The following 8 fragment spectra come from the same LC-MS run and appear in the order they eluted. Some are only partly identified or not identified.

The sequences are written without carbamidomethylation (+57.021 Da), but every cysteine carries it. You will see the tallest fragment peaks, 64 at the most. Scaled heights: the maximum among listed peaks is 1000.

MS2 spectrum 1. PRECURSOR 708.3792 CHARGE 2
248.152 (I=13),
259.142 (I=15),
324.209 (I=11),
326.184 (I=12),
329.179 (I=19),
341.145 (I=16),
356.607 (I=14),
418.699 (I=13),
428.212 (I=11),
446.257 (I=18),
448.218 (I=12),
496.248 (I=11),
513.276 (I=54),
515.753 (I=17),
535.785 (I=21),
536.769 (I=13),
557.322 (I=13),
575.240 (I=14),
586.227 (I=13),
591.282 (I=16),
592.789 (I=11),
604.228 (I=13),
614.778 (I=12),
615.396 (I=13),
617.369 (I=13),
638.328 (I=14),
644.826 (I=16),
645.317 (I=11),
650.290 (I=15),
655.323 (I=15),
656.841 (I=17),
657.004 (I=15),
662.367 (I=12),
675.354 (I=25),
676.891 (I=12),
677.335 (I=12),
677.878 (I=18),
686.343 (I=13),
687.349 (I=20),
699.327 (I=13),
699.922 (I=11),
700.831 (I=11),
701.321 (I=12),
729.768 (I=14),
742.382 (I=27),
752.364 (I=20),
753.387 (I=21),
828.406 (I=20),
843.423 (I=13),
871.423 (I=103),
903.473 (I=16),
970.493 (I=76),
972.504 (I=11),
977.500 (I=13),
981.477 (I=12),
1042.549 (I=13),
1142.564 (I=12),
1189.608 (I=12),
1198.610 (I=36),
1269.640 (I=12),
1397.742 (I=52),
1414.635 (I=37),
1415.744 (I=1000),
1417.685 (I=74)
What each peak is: 446.257 y4, 903.473 y9, 513.276 b4, 742.382 b7, 871.423 b8, 970.493 b9, 1198.610 b11, 1269.640 b12, 329.179 y3-18, 496.248 b4-17, 843.423 a8, 1415.744 parent
Top candidate: RIQN(deam)AGTEVVEAK, 85% or RIQ(deam)NAGTEVVEAK, 15%
These differ only in where the modification sits.
Mods: deamidation on N4 | Share of listed intensity explained: 62% | Neutral mass: 1414.744 Da

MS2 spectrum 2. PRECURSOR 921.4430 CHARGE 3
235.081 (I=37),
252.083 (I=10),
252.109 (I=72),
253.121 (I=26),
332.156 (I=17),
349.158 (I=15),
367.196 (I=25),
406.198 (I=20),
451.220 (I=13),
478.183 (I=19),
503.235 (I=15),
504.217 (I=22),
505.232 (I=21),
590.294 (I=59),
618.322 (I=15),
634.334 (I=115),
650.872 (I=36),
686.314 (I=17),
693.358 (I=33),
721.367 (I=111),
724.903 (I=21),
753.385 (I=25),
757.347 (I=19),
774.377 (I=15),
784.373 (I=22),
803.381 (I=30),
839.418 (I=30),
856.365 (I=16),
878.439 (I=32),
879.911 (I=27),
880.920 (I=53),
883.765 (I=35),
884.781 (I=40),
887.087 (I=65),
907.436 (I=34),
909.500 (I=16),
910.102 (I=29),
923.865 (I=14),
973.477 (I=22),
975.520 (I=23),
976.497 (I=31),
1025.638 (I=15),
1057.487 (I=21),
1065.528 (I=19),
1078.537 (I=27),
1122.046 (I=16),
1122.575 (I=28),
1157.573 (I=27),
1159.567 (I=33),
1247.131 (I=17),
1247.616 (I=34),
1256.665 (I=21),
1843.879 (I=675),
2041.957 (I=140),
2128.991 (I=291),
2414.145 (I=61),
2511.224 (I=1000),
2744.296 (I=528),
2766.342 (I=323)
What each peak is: 590.294 y6, 879.911 y19^2, 2041.957 y21, 2128.991 y22, 2414.145 y25, 2511.224 y26, 252.109 b2, 349.158 b3, 634.334 b6, 721.367 b7, 1247.131 y26-18^2, 1247.616 y26-17^2, 235.081 b2-17, 503.235 b5-18, 504.217 b5-17
Top candidate: NHPTAISPWPGAATGSGGEIRDEGATGR, 60% or another sequence or form, 40%
Neutral mass: 2761.307 Da

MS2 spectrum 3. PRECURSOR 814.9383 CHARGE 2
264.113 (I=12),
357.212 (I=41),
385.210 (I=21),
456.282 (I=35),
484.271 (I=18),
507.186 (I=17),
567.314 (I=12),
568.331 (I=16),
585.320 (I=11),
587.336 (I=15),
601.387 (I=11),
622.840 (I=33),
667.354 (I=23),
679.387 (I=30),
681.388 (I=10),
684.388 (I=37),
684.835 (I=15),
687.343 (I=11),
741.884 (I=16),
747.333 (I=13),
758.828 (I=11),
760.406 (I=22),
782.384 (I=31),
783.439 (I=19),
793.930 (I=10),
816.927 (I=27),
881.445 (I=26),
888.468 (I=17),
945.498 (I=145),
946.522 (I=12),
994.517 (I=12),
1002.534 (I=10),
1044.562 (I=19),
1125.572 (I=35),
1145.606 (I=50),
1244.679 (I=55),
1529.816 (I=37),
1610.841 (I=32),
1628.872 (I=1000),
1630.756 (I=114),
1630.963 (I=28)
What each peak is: 760.406 y6, 888.468 y7, 945.498 y8, 1044.562 y9, 1145.606 y10, 1244.679 y11, 622.840 y11^2, 679.387 y12^2, 1529.816 y14, 385.210 b4, 484.271 b5, 585.320 b6, 684.388 b7, 741.884 b14^2, 567.314 b6-18, 357.212 a4, 456.282 a5, 1628.872 parent
Top candidate: VGDIVTVGQCRPISK, 99%
Mods: only the fixed ones | Share of listed intensity explained: 76% | Neutral mass: 1627.862 Da | Peptide ends: one end was not made by the enzyme

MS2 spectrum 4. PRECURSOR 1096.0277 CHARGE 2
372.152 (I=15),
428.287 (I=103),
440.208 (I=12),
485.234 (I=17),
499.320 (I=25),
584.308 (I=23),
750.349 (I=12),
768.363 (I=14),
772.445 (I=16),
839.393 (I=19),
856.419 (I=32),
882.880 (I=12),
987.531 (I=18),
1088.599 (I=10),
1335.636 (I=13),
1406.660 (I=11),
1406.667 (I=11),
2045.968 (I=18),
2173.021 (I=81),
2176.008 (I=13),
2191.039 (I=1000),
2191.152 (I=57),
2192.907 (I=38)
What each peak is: 428.287 y4, 499.320 y5, 772.445 y7, 987.531 y9, 1335.636 y12, 1406.667 y13, 372.152 b4, 485.234 b5, 584.308 b6, 856.419 b9, 2045.968 y19-17, 768.363 b8-17, 839.393 b9-17, 2191.039 parent
Top candidate: AGQDIVSNASCTTNCLAPLAK, 90%
Mods: only the fixed ones | Share of listed intensity explained: 84% | Neutral mass: 2190.041 Da | Peptide ends: one end was not made by the enzyme

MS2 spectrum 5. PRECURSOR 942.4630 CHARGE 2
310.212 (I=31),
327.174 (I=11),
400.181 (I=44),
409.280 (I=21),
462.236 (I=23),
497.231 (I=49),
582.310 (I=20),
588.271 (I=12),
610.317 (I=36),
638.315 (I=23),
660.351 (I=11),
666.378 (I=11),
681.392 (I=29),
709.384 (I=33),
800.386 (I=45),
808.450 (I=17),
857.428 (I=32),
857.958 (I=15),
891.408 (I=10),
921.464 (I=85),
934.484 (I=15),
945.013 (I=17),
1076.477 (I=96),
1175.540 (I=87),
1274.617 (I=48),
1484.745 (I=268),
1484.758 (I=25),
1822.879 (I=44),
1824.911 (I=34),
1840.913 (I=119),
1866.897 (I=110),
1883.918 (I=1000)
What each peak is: 462.236 y4, 891.408 y7, 1076.477 y9, 1175.540 y10, 588.271 y10^2, 1274.617 y11, 1484.745 y13, 800.386 y14^2, 400.181 b3, 497.231 b4, 610.317 b5, 709.384 b6, 808.450 b7, 681.392 a6, 1883.918 parent, 310.212 internal PLV, 409.280 internal PLVV
Top candidate: (carb)-QLDPLVVGQEHYDTAR, 90%
Mods: carbamylation on the N-terminus | Share of listed intensity explained: 76% | Neutral mass: 1882.911 Da

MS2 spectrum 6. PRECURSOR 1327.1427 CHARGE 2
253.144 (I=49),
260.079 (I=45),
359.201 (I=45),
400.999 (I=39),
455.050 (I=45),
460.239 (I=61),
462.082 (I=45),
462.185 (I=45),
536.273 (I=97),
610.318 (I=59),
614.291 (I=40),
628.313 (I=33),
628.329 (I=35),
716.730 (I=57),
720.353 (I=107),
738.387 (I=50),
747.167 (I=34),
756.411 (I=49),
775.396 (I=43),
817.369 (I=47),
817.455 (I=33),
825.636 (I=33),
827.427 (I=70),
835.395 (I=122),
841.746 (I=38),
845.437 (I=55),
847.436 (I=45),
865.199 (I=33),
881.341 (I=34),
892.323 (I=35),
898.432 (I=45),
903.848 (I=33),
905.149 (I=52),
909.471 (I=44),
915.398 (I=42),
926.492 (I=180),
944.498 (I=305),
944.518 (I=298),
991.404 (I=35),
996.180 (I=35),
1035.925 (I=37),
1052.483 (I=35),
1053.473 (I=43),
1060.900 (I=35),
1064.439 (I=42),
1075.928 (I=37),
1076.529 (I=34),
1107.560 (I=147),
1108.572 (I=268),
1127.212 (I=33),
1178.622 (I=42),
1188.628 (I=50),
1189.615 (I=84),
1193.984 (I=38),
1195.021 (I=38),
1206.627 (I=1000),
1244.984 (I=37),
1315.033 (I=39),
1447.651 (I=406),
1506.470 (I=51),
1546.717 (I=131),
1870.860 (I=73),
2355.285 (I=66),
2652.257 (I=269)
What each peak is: 536.273 y5, 720.353 y7, 835.395 y8, 1447.651 y14, 1546.717 y15, 460.239 b5, 845.437 b9, 944.498 b10, 1107.560 b11, 1206.627 b12, 817.369 y8-18, 628.329 b7-18, 827.427 b9-18, 926.492 b10-18, 1188.628 b12-18, 1189.615 b12-17
Top candidate: TGSITSVQAVYVPADDLTDPSPATTF, 90%
Mods: none | Share of listed intensity explained: 51% | Neutral mass: 2652.271 Da | Peptide ends: one end was not made by the enzyme

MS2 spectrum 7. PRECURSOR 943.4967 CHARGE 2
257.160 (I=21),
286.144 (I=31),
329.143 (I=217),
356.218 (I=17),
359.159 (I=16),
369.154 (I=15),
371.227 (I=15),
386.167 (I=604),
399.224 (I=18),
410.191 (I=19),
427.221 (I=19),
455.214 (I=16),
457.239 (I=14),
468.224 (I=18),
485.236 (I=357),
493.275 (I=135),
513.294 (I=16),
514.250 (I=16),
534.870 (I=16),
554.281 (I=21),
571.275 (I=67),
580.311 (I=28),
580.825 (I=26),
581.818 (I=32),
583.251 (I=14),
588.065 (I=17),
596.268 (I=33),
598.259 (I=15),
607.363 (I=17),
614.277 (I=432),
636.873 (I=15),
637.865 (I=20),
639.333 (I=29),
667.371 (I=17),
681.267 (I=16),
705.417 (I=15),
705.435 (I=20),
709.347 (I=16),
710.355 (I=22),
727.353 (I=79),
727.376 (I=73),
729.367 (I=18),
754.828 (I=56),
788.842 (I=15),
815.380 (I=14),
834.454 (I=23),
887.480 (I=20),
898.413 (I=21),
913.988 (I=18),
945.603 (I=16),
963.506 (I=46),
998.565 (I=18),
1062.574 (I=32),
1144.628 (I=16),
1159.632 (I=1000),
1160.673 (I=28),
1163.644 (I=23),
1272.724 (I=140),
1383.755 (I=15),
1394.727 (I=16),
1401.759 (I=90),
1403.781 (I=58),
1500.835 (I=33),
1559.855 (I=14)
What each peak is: 493.275 y4, 705.435 y6, 963.506 y8, 1062.574 y9, 1159.632 y10, 580.311 y10^2, 1272.724 y11, 636.873 y11^2, 1401.759 y12, 1500.835 y13, 329.143 b3, 386.167 b4, 485.236 b5, 614.277 b6, 727.353 b7, 257.160 y2-18, 1383.755 y12-18, 596.268 b6-18, 709.347 b7-18, 457.239 a5, 399.224 internal LGVE, 455.214 internal PVEE, 554.281 internal PVEEV
Top candidate: (carb)-GDLGVEIPVEEVIFAQK, 90%
Mods: carbamylation on the N-terminus | Share of listed intensity explained: 78% | Neutral mass: 1884.979 Da

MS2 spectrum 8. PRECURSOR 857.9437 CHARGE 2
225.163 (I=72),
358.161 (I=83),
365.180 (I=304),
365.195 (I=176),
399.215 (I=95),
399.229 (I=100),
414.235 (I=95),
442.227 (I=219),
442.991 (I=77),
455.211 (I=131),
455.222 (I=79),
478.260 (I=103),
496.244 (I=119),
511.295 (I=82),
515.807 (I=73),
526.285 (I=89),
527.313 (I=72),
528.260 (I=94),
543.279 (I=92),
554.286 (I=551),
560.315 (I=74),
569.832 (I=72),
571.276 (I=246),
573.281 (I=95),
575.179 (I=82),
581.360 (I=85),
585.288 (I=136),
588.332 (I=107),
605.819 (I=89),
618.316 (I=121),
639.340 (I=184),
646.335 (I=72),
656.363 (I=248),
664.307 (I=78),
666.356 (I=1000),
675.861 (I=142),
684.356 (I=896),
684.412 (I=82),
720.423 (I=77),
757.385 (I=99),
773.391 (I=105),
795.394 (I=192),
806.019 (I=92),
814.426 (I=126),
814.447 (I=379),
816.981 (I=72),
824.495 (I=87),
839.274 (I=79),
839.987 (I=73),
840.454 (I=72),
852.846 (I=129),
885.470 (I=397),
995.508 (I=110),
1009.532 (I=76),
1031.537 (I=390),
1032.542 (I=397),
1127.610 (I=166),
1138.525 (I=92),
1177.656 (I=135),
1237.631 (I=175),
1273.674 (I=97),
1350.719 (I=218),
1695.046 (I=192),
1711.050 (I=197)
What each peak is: 365.180 y3, 478.260 y4, 1031.537 y9, 1273.674 y11, 442.227 b5, 571.276 b6, 684.356 b7, 1009.532 b10, 1237.631 b12, 1350.719 b13, 560.315 y5-17, 1127.610 y10-17, 666.356 b7-18, 414.235 a5, 543.279 a6, 656.363 a7, 358.161 internal VEE, 455.211 internal PVEE, 554.286 internal PVEEV, 1032.542 y9 isotope
Top candidate: GDLGVEIPVEEVIFAQ, 80% or another sequence or form, 20%
Neutral mass: 1713.873 Da

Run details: Species in the dataset: Saccharomyces cerevisiae and Escherichia coli str. K-12 substr. W3110. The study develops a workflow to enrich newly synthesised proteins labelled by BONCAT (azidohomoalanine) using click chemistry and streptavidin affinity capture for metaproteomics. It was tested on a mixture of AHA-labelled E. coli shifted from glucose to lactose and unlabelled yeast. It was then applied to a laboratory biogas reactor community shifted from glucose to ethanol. Ball-mill lysis, acetone or methanol/chloroform protein extraction, click-chemistry biotin tagging, enrichment on amino acid-blocked streptavidin beads with DTT elution, FASP tryptic digestion; nanoLC timsTOF Pro in PASEF mode. Conditions of this sample: extract: newly synthesised protein eluate (amino acid-blocked streptavidin beads). Peptides were produced with trypsin as the protease. Run on Bruker Daltonics timsTOF series.